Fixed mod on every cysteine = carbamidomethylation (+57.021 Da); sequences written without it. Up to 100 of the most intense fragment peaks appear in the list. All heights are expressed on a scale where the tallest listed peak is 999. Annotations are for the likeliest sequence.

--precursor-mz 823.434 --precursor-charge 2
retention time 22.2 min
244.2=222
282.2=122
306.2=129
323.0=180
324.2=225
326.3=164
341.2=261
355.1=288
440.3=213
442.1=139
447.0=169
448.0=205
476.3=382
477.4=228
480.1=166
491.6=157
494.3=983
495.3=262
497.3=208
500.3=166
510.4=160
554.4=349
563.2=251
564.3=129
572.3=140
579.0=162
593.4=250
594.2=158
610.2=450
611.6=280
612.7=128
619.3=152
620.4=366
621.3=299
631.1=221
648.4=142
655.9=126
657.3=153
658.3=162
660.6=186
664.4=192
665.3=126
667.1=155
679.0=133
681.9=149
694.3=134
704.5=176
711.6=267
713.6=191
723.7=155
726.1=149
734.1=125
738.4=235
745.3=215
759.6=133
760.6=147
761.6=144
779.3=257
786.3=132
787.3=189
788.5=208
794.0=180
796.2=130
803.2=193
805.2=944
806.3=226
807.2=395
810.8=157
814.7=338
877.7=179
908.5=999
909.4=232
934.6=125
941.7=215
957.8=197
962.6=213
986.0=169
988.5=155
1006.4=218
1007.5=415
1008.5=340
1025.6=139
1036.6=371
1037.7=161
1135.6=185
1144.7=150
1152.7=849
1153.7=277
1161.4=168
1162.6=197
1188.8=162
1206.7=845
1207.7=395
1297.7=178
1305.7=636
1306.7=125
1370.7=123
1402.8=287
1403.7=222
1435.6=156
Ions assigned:
y2+ +PK	244.2
y4+ +YS	494.3
y7+ +PVW(diox)	908.5
y8+ +K	1036.6
y10+ +GL	1206.7
y11+ +V	1305.7
b3+ +NPE	341.2
b4+ +V	440.3
b5+ +G	497.3
b6+ +L	610.2
b7+ +K	738.4
b9+ +PV	934.6
b10+ +W(diox)	1152.7
b12+ +YS	1402.8
y4-H2O+	476.3
y5-H2O+	694.3
b3-NH3+	324.2
b6-NH3+	593.4
b11-H2O+	1297.7
precursor-H2O++	814.7
y4+ isotope	495.3
y7+ isotope	909.4
y8+ isotope	1037.7
b10+ isotope	1153.7
y10+ isotope	1207.7
y11+ isotope	1306.7
b12+ isotope	1403.7
Best candidate: NPEVGLKPVW(diox)YSPK
Confidence: strong
Alternative assignments: n/a
Mods: dioxidation on W10; Calculated mass: 1644.8512 Da; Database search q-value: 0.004; Neutral mass: 1644.853 Da

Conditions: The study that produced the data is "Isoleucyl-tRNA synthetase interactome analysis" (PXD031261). Source organism: Homo sapiens. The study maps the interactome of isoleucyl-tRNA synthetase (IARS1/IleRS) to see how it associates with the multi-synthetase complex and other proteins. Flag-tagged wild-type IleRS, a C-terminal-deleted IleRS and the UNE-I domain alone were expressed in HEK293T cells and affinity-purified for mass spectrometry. Experimental condition: strain: HEK293T; material: cells; extract: anti-Flag affinity purification eluate, in-gel tryptic digest. The sample was digested using trypsin. Run on Orbitrap Fusion Lumos, fragmented with CID. Expect fragment mass errors of up to 0.5 m/z.